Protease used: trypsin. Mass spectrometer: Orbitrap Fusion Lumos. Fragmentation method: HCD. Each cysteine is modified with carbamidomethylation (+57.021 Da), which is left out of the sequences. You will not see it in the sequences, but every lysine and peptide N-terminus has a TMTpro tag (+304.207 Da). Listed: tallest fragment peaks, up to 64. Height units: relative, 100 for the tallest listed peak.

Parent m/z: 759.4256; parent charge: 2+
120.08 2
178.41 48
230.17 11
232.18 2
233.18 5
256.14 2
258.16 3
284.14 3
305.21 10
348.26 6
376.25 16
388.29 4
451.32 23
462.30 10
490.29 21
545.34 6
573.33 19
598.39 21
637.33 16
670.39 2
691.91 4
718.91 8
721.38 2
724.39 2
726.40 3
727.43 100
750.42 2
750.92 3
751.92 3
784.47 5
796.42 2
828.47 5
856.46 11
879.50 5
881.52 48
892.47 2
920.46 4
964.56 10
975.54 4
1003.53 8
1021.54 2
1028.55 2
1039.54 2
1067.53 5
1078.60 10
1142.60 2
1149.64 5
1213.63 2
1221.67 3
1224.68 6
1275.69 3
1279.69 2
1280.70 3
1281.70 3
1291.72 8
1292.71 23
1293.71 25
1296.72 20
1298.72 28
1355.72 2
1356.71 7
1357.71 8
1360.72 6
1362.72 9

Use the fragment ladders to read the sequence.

Precursor m/z = 759.4256, charge = 2+, neutral mass = 1516.837 Da.

y series, read from the C-terminus, beginning at water plus a proton (19.018):
y1 451.32: +432.30 = K(+304.21)
y2 598.39: +147.07 = F
y3 784.47: +186.08 = W
y4 881.52: +97.05 = P
y5 1028.55: +147.03 = M(+15.99)
y6 1142.60: +114.05 = N
Gap from the last y ion to MH+: 375.24 = A with the terminal +304.21

The b series is read from the N-terminus and starts from a proton (1.007):
b1 376.25: +375.24 = A with the terminal +304.21
b2 490.29: +114.04 = N
b3 637.33: +147.04 = M(+15.99)
b5 920.46: +283.13 = a mass that would fit P + W
b6 1067.53: +147.07 = F
What is left from the last b ion to MH+ less water: 432.30 = K(+304.21)

The peptide comes out as ANM[+15.9949]PWFK, calculated mass 1516.836 Da.

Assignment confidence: secure, 99%
Matched peaks:
ion	m/z
imm F	120.08
whole tag	305.21
a1	348.26
b1	376.25
y1	451.32
a2	462.30
b2	490.29
b3-64	573.33
y2	598.39
b3	637.33
b4-64	670.39
precursor-64^2	727.43
precursor-18^2	750.42
precursor-17^2	750.92
y3	784.47
b5-64	856.46
y4	881.52
a5	892.47
b5	920.46
y5-64	964.56
b6-64	1003.53
y5	1028.55
a6	1039.54
b6	1067.53
y6-64	1078.60
y6	1142.60